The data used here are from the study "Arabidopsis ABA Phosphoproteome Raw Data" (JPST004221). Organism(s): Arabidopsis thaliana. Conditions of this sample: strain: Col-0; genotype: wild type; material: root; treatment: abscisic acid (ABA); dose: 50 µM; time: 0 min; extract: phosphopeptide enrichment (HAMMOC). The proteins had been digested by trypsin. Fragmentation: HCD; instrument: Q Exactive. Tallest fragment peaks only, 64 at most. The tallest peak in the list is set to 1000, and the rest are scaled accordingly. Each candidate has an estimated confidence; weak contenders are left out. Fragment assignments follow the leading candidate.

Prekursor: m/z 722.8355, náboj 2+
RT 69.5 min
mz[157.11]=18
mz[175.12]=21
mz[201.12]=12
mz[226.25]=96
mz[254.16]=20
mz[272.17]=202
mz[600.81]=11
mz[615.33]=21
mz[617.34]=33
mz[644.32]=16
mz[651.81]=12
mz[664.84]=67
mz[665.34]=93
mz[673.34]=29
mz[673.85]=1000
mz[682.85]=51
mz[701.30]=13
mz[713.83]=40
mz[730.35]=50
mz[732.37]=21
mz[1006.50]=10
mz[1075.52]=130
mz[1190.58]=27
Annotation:
m/z 175.12: y1
m/z 272.17: y2
m/z 254.16: b2
m/z 615.33: b5
m/z 730.35: b6
m/z 1006.50: b8
m/z 157.11: y1-H2O
m/z 617.34: y5-H3PO4
m/z 732.37: y6-H3PO4
m/z 1190.58: y10-H3PO4
m/z 1075.52: b9-H3PO4
m/z 673.85: prec-H3PO4++
m/z 713.83: prec-H2O++
Peptide matches:
* RPFVDDLYS(ph)PR [very high, 99%]
Modified residues: phosphorylation on S9
Elemental formula: C62H94N17O21P
Theoretical neutral mass: 1443.6548 Da
Matched intensity: 80%
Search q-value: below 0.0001
Measured neutral mass: 1443.656 Da
Order not fixed by the main ion series: R1-P2, F3-D5, L7-Y8